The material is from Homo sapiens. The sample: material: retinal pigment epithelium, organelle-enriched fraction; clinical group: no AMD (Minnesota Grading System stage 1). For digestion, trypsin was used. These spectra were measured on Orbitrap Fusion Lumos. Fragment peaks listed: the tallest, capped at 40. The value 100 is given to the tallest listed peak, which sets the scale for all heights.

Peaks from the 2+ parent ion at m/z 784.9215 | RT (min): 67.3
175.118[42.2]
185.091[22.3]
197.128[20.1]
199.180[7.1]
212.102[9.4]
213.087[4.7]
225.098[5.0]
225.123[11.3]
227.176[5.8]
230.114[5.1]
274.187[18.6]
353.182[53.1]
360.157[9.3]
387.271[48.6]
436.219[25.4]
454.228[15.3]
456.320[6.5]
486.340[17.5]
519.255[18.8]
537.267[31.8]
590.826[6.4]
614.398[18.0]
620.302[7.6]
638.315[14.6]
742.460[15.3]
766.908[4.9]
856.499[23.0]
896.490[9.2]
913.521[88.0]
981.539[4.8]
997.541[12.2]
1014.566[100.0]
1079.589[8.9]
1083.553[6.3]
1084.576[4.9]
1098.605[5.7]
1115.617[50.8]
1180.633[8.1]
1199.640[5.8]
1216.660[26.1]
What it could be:
#1 [Glu->pyro-Glu]-EIQTTTGNQQVLVR, 0.75
Observed mass: 1567.828 Da
Peak labels: y1 at 175.12, a2 at 197.13, internal-QT-H2O at 212.10, b2 at 225.12, internal-QT at 230.11, y2 at 274.19, b3 at 353.18, y3 at 387.27, b4-H2O at 436.22, b4 at 454.23, y4 at 486.34, b5-H2O at 537.27, y5 at 614.40, b6-H2O at 638.32, y6 at 742.46, y7 at 856.50, y8-NH3 at 896.49, y8 at 913.52, y9-NH3 at 997.54, y9 at 1014.57, y10 at 1115.62, y11-NH3 at 1199.64, y11 at 1216.66